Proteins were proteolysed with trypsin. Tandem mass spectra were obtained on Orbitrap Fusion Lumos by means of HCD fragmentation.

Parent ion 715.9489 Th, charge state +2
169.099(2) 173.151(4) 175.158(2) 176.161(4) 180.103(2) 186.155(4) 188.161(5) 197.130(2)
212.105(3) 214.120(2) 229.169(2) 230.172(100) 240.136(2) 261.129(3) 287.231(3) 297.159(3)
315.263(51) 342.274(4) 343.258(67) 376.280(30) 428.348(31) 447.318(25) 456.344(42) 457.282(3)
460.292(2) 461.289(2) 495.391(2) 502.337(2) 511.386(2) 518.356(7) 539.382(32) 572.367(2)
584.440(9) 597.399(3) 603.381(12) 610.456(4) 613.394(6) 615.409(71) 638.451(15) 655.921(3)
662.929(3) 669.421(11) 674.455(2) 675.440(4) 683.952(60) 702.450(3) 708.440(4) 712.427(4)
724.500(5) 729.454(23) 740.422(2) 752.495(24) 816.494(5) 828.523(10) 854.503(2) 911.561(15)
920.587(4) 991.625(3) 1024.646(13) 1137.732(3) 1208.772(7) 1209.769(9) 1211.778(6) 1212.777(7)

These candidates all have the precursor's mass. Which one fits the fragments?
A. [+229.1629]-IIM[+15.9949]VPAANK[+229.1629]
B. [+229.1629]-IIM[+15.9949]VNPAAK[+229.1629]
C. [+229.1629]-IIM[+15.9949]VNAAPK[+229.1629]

Option: B; peptide: [+229.1629]-IIM[+15.9949]VNPAAK[+229.1629].

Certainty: 99%
Peak annotations: 169.099 is int(PA) | 212.105 is int(NP) | 214.120 is int(VN) | 230.172 is intact tag | 240.136 is int(PAA) | 261.129 is int(IM[+15.9949]) | 315.263 is a1 | 343.258 is b1 | 376.280 is y1 | 428.348 is a2 | 447.318 is y2 | 456.344 is b2 | 518.356 is y3 | 539.382 is b3-CH4SO | 597.399 is y4-H2O | 603.381 is b3 | 615.409 is y4 | 638.451 is b4-CH4SO | 674.455 is a4 | 683.952 is precursor-CH4SO 2+ | 702.450 is b4 | 712.427 is y5-NH3 | 729.454 is y5 | 752.495 is b5-CH4SO | 816.494 is b5 | 828.523 is y6 | 911.561 is y7-CH4SO | 920.587 is b7-CH4SO | 991.625 is b8-CH4SO | 1024.646 is y8-CH4SO